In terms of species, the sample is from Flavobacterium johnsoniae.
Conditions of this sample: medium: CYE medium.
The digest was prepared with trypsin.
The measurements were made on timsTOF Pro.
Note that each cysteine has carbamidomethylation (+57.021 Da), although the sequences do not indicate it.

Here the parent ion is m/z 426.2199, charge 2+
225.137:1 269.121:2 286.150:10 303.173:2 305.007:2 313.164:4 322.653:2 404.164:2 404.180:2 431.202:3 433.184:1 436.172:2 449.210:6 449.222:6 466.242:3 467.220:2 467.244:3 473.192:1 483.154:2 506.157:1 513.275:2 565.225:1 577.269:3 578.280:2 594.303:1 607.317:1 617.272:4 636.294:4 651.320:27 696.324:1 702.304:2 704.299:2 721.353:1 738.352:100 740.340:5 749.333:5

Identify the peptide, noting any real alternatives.
ISGQYQR 0.99

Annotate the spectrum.
286.150: y2-NH3
303.173: y2
449.210: y3-NH3
466.242: y3
577.269: y4-NH3
594.303: y4
651.320: y5
738.352: y6